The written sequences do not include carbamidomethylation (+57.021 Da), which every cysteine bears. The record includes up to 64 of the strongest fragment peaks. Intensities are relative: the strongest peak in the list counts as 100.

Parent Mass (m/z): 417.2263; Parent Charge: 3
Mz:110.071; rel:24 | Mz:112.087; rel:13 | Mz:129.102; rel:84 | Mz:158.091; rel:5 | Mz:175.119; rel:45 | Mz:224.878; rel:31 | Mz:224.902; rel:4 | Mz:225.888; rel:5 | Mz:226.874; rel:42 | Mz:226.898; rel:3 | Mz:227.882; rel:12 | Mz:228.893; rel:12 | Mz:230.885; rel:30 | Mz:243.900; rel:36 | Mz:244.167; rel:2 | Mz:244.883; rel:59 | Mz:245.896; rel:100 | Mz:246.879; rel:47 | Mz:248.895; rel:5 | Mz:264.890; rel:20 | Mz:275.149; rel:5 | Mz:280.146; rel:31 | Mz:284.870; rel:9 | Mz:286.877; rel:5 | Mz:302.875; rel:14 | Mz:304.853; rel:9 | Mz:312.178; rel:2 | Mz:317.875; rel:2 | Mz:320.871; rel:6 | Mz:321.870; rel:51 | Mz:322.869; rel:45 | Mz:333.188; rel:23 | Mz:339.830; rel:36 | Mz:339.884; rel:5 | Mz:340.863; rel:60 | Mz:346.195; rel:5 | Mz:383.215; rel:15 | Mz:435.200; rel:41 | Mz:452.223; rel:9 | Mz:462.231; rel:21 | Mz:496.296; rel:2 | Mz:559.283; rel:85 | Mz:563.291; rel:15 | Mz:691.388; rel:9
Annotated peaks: 559.28 [y(5)], 175.12 [y(1)], 435.20 [b(3)], 280.15 [y(5)++], 333.19 [y(3)], 462.23 [y(4)], 563.29 [b(4)], 112.09 [Imm-R-NH3], 691.39 [b(5)], 158.09 [y(1)-NH3], 346.20 [b(5)++]
Top hit: RYDKKPESAR, probability 0.99
PTMs: none; Chemical formula: C53H88N18O17; Mass error: -0.3 ppm; Bond coverage: 6 of 9; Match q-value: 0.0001; Precursor neutral mass: 1248.657 Da

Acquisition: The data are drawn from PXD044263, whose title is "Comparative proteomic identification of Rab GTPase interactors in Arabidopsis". Organism of origin: Arabidopsis thaliana. Sample details: strain: Col-0; material: roots; treatment: naphthyl acetic acid; dose: 5 µM; time: 3 days after treatment (17 days growth); medium: 0.3x Murashige and Skoog, 1% sucrose, liquid; extract: anti-GFP co-immunoprecipitation of crosslinked microsomes. The proteins had been digested by trypsin. The spectra were recorded on Q Exactive.